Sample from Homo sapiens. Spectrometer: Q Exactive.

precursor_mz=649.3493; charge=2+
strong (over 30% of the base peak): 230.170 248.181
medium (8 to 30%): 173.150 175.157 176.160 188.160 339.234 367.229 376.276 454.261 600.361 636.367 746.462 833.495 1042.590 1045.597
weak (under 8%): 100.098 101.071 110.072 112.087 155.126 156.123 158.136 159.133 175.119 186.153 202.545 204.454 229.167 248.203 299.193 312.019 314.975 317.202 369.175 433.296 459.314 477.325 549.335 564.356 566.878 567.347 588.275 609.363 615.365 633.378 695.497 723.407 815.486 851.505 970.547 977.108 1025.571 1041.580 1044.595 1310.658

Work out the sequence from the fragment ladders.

The precursor sits at m/z 649.3493 with charge 2+, so the neutral mass is 1296.684 Da.

Stepping through the y ions from the C-terminus, beginning from water plus a proton (19.018):
y1 376.276: +357.258 = K(+229.16)
y2 477.325: +101.049 = T
y3 564.356: +87.031 = S
Step from the last y ion to MH+: 733.34 = residues left unassigned

With a proton (1.007) as the starting point, the b ladder from the N-terminus reads:
b1 367.229: +366.222 = H with the terminal +229.16
b2 454.261: +87.032 = S
b3 567.347: +113.086 = L/I

From b 567.347, y 564.356 and the neutral mass: 167.00 = S(+79.97)

The assignment is (+229.16)-HSLS(+79.97)STK(+229.16), and calculation gives its mass as 1296.684 Da. These steps cannot tell L from I.

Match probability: 95%
Explained peaks:
376.276: y1
477.325: y2
564.356: y3
367.229: b1
454.261: b2
567.347: b3
459.314: y2-18
633.378: y4-98
746.462: y5-98
833.495: y6-98
549.335: b3-18
636.367: b4-98
339.234: a1
600.361: precursor-98^2
110.072: H immonium
230.170: cleaved tag